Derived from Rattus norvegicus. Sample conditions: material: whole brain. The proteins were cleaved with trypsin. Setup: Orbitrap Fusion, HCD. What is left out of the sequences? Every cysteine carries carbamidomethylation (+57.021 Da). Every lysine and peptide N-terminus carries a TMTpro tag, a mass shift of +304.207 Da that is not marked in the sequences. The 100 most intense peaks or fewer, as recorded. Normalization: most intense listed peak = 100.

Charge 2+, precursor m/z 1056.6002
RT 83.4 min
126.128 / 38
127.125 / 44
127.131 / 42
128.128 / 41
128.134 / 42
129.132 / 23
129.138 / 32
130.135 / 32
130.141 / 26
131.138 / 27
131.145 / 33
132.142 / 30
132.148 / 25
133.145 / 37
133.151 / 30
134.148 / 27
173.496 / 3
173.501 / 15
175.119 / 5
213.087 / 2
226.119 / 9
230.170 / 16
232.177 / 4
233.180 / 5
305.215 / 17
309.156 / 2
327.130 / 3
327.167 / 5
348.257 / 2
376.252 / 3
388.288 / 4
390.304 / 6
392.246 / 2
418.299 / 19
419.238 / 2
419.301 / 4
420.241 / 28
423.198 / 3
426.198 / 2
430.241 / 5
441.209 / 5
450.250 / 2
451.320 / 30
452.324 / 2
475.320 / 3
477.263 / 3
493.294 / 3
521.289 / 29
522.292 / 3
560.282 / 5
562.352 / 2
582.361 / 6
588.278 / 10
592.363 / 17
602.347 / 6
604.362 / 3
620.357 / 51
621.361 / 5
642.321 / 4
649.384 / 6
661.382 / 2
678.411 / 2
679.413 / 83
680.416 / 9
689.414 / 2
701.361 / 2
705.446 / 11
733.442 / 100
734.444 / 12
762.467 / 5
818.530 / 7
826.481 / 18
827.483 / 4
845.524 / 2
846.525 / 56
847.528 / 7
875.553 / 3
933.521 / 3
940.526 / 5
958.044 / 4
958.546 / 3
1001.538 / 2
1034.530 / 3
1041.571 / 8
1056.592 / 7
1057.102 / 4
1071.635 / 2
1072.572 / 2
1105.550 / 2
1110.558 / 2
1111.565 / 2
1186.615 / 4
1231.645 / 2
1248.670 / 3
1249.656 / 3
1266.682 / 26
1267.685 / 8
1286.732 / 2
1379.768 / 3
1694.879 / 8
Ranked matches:
* DTVLLPQTNFPMK	near certain, 99%
Modifications: only the fixed ones
Formula: C84[13C]14H160N18[15N]4O26S
Precursor mass error: -4.1 ppm
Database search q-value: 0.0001
Ions assigned: 733.442 (b4); 679.413 (y3); 846.525 (b5); 620.357 (b3); 127.125 (reporter ion); 127.131 (reporter ion); 128.134 (reporter ion); 128.128 (reporter ion); 126.128 (reporter ion); 133.145 (reporter ion); 131.145 (reporter ion); 129.138 (reporter ion); 130.135 (reporter ion); 132.142 (reporter ion); 451.320 (y1); 133.151 (reporter ion); 521.289 (b2); 420.241 (b1); 131.138 (reporter ion); 134.148 (reporter ion); 1266.682 (y8); 130.141 (reporter ion); 132.148 (reporter ion); 129.132 (reporter ion); 826.481 (y4); 592.363 (a3); 305.215 (intact tag); 734.444 (b4 13C); 705.446 (a4); 588.278 (internal PQTNF); 226.119 (internal PQ); 680.416 (y3 13C); 1267.685 (y8 13C); 1041.571 (y6); 847.528 (b5 13C); 818.530 (a5); 602.347 (b3-H2O); 582.361 (y2); 327.167 (internal PQT); 940.526 (y5); 441.209 (internal PQTN); 621.361 (b3 13C); 827.483 (y4 13C); 1249.656 (y8-NH3); 1379.768 (y9); 1248.670 (y8-H2O); 522.292 (b2 13C); 493.294 (a2); 309.156 (internal PQT-H2O); 452.324 (y1 13C); 1071.635 (b7); 392.246 (a1); 1286.732 (b9)